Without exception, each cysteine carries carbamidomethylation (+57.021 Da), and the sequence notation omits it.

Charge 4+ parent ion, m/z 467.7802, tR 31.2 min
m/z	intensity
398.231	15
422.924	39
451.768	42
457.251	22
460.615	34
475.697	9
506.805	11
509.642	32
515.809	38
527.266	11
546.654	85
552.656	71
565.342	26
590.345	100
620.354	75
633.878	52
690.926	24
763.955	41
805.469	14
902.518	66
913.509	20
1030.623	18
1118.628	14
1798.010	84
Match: VLEFLHVKPGKGAAFVR, 99%
Modified residues: none | Elemental formula: C89H142N24O20 | Monoisotopic mass: 1867.0832 Da | Precursor error: +4.5 ppm | Matched intensity: 70% | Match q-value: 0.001 | Order not fixed by the main ion series: G10-K11, G12-R17
Marked peaks: 620.354 is y6; 805.469 is y8; 902.518 is y9; 451.768 is y9(2+); 1030.623 is y10; 515.809 is y10(2+); 565.342 is y11(2+); 633.878 is y12(2+); 422.924 is y12(3+); 460.615 is y13(3+); 763.955 is y14(2+); 509.642 is y14(3+); 552.656 is y15(3+); 590.345 is y16(3+); 527.266 is int EFLH

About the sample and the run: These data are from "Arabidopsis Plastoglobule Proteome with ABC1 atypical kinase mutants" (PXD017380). Origin (species): Arabidopsis thaliana. The sample: strain: Col-0; time: 2.5 weeks growth; medium: soil, 16 hour photoperiod. Peptides were produced with trypsin as the protease. The spectra were recorded on Q Exactive.